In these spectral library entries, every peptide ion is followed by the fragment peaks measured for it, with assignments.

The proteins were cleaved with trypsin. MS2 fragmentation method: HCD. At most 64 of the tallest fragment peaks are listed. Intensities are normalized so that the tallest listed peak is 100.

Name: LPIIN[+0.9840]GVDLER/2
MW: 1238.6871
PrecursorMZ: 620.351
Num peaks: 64
129.102 13
130.066 6
130.087 7
132.080 13
136.076 26
143.045 17
147.113 13
159.091 4
175.119 20 y1
183.129 4
183.149 90 a2
187.087 12
187.144 38
199.181 40 int(II-CO)
201.124 5
210.026 7
211.144 98 b2
215.139 11
226.082 4
227.176 9 int(II)
243.109 9
249.124 5
260.197 4
274.119 54
284.101 11
302.114 26
324.229 31 b3
342.205 5 int(IIN[+0.9840])
361.245 7
401.287 6
409.317 6 a4
417.248 19 y3
437.313 5 b4
439.256 5 int(PIIN[+0.9840])
458.740 4 y8++
476.274 6
525.195 5
563.810 30 y10++
574.798 6
575.308 8
631.346 5 y5
688.363 52 y6
689.377 18
715.373 5
786.371 8 y7-NH3
790.426 23
802.416 9
803.392 100 y7
828.292 13
873.871 4
878.427 5
897.422 8
898.443 7
899.305 13
915.492 11
916.476 100 y8
919.489 6
937.502 23
1011.525 17
1014.350 48
1025.501 7
1028.569 4
1029.561 38 y9
1126.632 9
Certainty: 0.99

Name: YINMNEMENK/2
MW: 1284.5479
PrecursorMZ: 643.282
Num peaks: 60
136.065 2
136.076 100 immonium Y
147.113 19 y1
166.062 4
183.113 9
183.149 4
200.139 21
201.123 20
207.125 5
223.108 15
226.118 4
228.135 9
229.119 32
229.472 4
234.145 5
235.119 24
244.092 5
246.091 4
249.160 63 a2
250.119 8
251.102 7
253.131 6
261.156 13 y2
266.161 6
277.156 13 b2
278.115 5
284.173 20
298.142 11
316.150 11
348.119 8
350.171 5
363.215 12
375.135 5 int(MNE)
381.225 66
390.204 4 y3
391.200 4 b3
398.188 3
433.209 7
465.197 5
488.571 3
521.238 9 y4
544.288 14
707.358 20
707.498 4
708.352 10
764.331 8 y6
765.319 5 b6
806.417 21
895.369 11 y7
969.481 6
992.390 4 y8-NH3
1007.461 6
1008.486 5
1009.410 34 y8
1010.427 10
1056.517 14
1059.539 10
1147.523 3
1171.551 13
1173.568 4
Certainty: 0.99

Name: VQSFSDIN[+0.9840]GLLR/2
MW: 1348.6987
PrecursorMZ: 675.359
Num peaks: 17
175.120 22 y1
200.140 39 a2
211.108 23 b2-NH3
228.134 62 b2
248.198 17
253.468 15
265.118 18
280.892 20
300.169 16
343.240 14
458.312 32 y4
573.339 27 y5
686.414 25 y6
819.451 16
888.477 18 y8
1009.493 19
1122.592 100 y10
Certainty: 0.99

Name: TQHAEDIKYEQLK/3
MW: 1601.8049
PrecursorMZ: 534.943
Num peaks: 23
170.326 19
181.109 25 int(HA-CO)
192.431 19
209.106 19 int(HA)
230.116 18 b2
260.195 24 y2
338.137 17
367.170 22 b3
404.734 30 y6++
421.174 22 int(YEQ)
421.815 41
453.173 50 int(HAED)
461.275 38 y7++
461.777 50
466.442 19
618.830 21 y10++
680.364 100 y5
682.280 40 b6
687.357 59 y11++
808.464 21 y6
873.851 16
1315.004 21
1491.304 17
Certainty: 0.99

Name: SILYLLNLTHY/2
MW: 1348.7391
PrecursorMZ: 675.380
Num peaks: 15
170.734 17
173.129 100 a2
201.122 92 b2
229.497 22
249.161 24 int(LY-CO)
277.157 32 int(LY)
314.208 19 b3
319.140 41 y2
384.328 14
420.190 17 y3
473.384 19
760.411 24 y6
873.485 30 y7
1006.495 16
1036.557 18 y8
Certainty: 0.99